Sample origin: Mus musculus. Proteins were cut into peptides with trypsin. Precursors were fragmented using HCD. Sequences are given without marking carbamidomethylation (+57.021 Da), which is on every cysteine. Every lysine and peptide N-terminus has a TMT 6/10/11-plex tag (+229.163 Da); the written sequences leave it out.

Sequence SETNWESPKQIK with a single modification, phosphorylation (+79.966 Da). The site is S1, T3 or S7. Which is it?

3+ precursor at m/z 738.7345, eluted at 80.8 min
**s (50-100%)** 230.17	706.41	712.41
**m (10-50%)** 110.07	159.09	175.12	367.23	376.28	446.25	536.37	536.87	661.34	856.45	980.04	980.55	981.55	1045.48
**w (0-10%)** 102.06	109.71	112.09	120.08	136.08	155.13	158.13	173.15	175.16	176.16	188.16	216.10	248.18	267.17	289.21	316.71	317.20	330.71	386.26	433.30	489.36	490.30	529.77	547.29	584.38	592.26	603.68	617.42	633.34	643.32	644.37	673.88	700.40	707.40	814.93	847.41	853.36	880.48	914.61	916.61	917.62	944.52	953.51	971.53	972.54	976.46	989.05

The site is S7, that is, SETNWES(+79.97)PKQIK. What is seen for b4 at 661.34, b5 at 847.41 and b6 at 976.46 fits S7 and does not fit T3. Putting the modification on S7 matches b2 at 446.25, b4 at 661.34 and b5 at 847.41; putting it on S1 does not.

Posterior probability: 99%
Interpreted peaks:
- imm. E, 102.06
- imm. W, 159.09
- tag ion, 230.17
- a1, 289.21
- b1, 317.20
- y1, 376.28
- b2, 446.25
- y2, 489.36
- y5 2+, 536.37
- y5 2+ iso1, 536.87
- b3, 547.29
- y3, 617.42
- a4, 633.34
- b4-H2O, 643.32
- b4, 661.34
- b5, 847.41
- b6, 976.46
- b7-H3PO4, 1045.48